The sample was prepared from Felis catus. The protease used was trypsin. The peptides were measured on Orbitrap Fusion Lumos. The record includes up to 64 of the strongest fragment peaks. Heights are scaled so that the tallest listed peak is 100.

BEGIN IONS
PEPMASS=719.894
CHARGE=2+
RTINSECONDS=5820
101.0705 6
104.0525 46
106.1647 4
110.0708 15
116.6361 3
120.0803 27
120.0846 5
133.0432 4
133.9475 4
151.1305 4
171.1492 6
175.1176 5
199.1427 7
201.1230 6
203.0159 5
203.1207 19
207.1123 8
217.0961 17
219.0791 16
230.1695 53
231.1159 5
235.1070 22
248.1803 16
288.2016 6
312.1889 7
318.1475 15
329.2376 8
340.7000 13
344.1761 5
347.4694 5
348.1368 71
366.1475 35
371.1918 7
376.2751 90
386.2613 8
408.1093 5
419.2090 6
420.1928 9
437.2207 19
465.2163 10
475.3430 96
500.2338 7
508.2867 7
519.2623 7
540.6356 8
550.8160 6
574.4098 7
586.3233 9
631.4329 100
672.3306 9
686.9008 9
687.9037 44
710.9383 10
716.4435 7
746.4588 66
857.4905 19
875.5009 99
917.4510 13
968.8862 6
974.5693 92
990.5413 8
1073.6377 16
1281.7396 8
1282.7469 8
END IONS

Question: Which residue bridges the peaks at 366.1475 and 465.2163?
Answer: The peaks are 99.0688 apart, matching valine (V) with residue mass 99.0684.

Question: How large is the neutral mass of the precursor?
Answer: 1437.773 Da. Working: subtract the proton mass 1.00728 from the m/z, then multiply by 2.

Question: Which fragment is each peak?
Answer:
  104.0525 immonium M
  120.0803 immonium F
  171.1492 int VV-CO
  199.1427 int VV
  203.1207 int MV-CO
  207.1123 a2
  217.0961 b2-H2O
  219.0791 int SM
  230.1695 cleaved tag
  231.1159 int MV
  235.1070 b2
  318.1475 int SMV
  348.1368 b3-H2O
  366.1475 b3
  371.1918 int DGVV
  376.2751 y1
  437.2207 a4
  465.2163 b4
  475.3430 y2
  574.4098 y3
  631.4329 y4
  746.4588 y5
  857.4905 y6-H2O
  875.5009 y6
  974.5693 y7
  1073.6377 y8

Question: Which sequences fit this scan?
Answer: FSMVVEDGVVK[TMT6plex]
Match confidence: 99%

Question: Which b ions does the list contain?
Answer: b2, b3 and b4.

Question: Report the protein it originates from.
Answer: Peroxiredoxin-5 (A0ABI7YRC6), residues 127 to 137.